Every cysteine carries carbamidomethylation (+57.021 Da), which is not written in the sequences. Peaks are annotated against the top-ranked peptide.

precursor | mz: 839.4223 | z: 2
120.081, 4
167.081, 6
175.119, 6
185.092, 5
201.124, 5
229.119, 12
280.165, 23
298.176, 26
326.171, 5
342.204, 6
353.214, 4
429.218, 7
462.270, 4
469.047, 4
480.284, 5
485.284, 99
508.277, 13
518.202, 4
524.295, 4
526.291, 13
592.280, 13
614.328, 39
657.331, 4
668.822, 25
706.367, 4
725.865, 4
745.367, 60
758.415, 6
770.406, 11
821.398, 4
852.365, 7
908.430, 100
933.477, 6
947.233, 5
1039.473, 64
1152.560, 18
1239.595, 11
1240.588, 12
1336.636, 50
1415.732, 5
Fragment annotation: 175.12 y1+, 485.28 y4+, 614.33 y5+, 745.37 y6+, 908.43 y7+, 1039.47 y8+, 1152.56 y9+, 1239.60 y10+, 1336.64 y11+, 668.82 y11++, 229.12 b2+, 342.20 b3+, 526.29 b5+, 770.41 b7+, 933.48 b8+, 508.28 b5-H2O+, 201.12 a2+, 167.08 internal PS-H2O, 185.09 internal PS, 280.17 internal IPS-H2O, 298.18 internal IPS, 326.17 internal DIP, 429.22 internal PSLM, 592.28 internal PSLMY, 1240.59 y10+ iso1
Candidate: IDIPSLMYMEPNVR, 0.99
Mods: none; Calculated mass: 1676.8266 Da; Error: +2.1 ppm; Intensity explained: 90%; Bond coverage: 10 of 13; Protein: Hydroperoxide isomerase ALOXE3 (ALOXE3, Q9BYJ1); Taxon: Homo sapiens

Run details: The sample was taken from Homo sapiens. Peptides were generated by digestion with trypsin. The data were collected using HCD fragmentation.